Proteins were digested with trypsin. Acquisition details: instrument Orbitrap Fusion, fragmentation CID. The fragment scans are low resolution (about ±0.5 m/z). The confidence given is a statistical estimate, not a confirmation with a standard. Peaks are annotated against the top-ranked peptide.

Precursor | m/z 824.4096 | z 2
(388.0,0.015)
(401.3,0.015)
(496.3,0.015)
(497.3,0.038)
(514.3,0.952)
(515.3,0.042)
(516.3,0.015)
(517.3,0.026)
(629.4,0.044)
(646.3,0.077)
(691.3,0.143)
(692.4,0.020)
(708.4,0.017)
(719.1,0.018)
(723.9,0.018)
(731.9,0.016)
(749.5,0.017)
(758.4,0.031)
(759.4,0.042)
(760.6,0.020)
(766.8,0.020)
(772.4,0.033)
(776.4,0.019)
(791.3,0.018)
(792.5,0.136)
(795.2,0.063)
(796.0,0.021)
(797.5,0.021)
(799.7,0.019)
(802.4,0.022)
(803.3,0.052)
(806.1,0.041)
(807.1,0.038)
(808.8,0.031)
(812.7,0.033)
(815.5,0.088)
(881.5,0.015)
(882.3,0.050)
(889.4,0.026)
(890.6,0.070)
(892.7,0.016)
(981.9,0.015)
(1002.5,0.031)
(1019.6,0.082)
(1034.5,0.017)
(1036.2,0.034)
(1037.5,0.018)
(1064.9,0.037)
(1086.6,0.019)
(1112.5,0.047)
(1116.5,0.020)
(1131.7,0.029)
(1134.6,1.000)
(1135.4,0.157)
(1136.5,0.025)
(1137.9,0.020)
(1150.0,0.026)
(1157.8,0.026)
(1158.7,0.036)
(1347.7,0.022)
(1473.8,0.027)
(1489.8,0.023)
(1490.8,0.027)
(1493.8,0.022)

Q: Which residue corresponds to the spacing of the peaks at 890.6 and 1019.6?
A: For a gap of 129.0, the match is glutamate (E), with residue mass 129.0.

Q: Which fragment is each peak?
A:
497.3 → y4-17
514.3 → y4
515.3 → y4 13C
517.3 → b3
629.4 → y5
646.3 → b4
758.4 → y6
759.4 → b5
760.6 → b5 13C
815.5 → precursor-18^2+
889.4 → y7
890.6 → b6
1019.6 → b7
1116.5 → b8-18
1131.7 → y9
1134.6 → b8
1135.4 → b8 13C
1347.7 → y11
1473.8 → b11

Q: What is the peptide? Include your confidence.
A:
  [TMT6plex]-ASEELMEDPLER (high, 99%)

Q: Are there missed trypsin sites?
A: Zero.